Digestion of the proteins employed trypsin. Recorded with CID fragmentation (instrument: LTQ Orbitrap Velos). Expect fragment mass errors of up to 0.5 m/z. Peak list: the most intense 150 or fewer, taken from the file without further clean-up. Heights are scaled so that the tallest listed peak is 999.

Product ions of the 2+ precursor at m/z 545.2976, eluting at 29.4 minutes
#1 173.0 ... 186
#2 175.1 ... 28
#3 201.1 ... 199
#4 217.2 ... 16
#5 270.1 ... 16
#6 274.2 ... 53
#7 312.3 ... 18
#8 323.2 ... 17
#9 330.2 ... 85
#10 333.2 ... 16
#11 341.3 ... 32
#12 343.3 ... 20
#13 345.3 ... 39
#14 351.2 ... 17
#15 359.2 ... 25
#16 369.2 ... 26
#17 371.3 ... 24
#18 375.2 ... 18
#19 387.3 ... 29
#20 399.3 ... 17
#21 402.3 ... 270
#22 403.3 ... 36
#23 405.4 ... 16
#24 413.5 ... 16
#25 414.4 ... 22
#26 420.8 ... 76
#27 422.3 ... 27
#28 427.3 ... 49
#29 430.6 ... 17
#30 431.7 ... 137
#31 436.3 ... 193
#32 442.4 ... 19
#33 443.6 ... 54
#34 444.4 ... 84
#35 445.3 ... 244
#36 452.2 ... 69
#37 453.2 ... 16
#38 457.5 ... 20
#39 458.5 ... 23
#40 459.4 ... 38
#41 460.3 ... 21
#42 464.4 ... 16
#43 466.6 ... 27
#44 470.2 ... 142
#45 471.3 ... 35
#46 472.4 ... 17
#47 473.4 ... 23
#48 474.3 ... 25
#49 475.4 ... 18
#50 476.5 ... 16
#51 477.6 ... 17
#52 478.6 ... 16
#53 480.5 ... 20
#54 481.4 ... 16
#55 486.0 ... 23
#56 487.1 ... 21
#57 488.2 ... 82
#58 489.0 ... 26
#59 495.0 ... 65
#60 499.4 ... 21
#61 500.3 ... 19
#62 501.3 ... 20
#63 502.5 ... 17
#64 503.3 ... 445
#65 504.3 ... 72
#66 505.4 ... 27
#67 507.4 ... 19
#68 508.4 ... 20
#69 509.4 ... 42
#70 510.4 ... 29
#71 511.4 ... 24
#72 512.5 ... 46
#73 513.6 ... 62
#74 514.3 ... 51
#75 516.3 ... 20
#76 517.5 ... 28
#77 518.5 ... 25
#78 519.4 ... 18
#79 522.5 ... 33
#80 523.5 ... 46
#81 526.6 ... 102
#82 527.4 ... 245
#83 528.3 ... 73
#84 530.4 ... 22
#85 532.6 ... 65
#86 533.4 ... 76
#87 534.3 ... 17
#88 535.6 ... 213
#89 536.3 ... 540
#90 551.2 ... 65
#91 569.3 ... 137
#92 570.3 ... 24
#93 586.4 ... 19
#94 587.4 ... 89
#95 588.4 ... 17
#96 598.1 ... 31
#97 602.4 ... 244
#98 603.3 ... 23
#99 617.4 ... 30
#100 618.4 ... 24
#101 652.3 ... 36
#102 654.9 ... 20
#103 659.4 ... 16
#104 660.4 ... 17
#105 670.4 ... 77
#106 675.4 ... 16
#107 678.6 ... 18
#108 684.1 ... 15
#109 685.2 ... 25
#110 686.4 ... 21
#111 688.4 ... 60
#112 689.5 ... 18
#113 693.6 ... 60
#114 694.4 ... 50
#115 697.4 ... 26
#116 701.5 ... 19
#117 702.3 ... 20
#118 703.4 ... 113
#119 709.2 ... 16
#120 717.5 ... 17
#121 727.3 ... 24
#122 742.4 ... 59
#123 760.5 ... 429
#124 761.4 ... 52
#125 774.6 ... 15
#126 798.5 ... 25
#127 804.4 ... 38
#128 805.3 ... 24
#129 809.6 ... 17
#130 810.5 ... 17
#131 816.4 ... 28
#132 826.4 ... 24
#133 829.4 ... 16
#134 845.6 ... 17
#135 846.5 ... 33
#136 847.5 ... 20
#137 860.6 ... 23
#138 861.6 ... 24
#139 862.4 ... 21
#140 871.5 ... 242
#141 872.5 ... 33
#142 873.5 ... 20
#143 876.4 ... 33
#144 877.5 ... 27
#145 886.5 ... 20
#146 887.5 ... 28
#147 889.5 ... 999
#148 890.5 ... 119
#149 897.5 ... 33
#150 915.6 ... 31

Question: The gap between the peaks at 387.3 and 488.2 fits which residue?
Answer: For a gap of 100.9, the match is threonine (T), with residue mass 101.0.

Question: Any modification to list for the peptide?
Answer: No reportable modification.

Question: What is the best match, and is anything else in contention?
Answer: TVEGTVTGAVR [0.99]

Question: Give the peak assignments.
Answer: 175.1 (y1); 274.2 (y2); 345.3 (y3); 402.3 (y4); 503.3 (y5); 602.4 (y6); 703.4 (y7); 760.5 (y8); 889.5 (y9); 445.3 (y9^2); 201.1 (b2); 330.2 (b3); 387.3 (b4); 488.2 (b5); 587.4 (b6); 688.4 (b7); 816.4 (b9); 915.6 (b10); 742.4 (y8-H2O); 871.5 (y9-H2O); 436.3 (y9-H2O^2); 369.2 (b4-H2O); 470.2 (b5-H2O); 569.3 (b6-H2O); 670.4 (b7-H2O); 897.5 (b10-H2O); 173.0 (a2); 359.2 (a4); 536.3 (precursor-H2O^2); 403.3 (y4 M+1); 471.3 (b5-H2O M+1); 489.0 (b5 M+1); 504.3 (y5 M+1); 570.3 (b6-H2O M+1); 588.4 (b6 M+1); 603.3 (y6 M+1); 689.5 (b7 M+1); 761.4 (y8 M+1); 890.5 (y9 M+1)

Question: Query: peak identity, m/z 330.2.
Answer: m/z 330.2 is due to b3, that is, the first 3 residues (TVE), charge 1+.

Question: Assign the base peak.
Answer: The signal at m/z 889.5 corresponds to y9, namely the last 9 residues (EGTVTGAVR), charge 1+.